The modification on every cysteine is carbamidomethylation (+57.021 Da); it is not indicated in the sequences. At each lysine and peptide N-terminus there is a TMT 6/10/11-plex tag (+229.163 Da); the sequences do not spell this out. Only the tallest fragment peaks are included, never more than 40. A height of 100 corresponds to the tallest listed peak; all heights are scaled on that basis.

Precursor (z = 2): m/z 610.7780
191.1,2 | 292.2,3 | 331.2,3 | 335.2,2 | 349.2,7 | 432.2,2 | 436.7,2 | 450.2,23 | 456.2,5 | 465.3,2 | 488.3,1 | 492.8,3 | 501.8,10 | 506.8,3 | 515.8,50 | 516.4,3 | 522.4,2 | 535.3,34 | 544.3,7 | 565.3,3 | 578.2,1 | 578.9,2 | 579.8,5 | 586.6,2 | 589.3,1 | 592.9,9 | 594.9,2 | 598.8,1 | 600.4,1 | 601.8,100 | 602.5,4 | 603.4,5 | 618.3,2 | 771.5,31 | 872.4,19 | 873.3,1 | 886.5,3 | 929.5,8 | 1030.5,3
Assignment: EEDPATGTGD, probability 99%
Molecular formula: C46[13C]4H78N11[15N]O23
Theoretical neutral mass: 1219.5407 Da
Precursor error: +0.6 ppm
Explained intensity: 56%
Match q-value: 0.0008
Source protein: Ubiquitin carboxyl-terminal hydrolase 5 (USP5, P45974)
Position in protein: 81-90
Organism: Homo sapiens
Measured neutral mass: 1219.541 Da
Cleavage: one end was not made by the enzyme
Explained peaks: 601.8 -> precursor-H2O^2, 771.5 -> b5, 450.2 -> y5, 872.4 -> b6, 929.5 -> b7, 349.2 -> y4, 603.4 -> b3, 1030.5 -> b8, 292.2 -> y3, 432.2 -> y5-H2O, 191.1 -> y2, 873.3 -> b6 13C, 488.3 -> b2

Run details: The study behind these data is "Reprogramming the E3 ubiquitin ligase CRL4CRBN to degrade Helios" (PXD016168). This sample is of Homo sapiens origin. Sample conditions: run type: fraction series; strain: Jurkat; material: cells; health: T-cell acute lymphoblastic leukemia cell line; time: 4 hours; tmt channels: vehicle (DMSO) x3, ALV1 1 µM, ALV2 1 µM; fraction: 23. Protease for the digest: trypsin. Instrument: Orbitrap Fusion Lumos; fragmentation: CID. The fragment scans are low resolution (about ±0.5 m/z).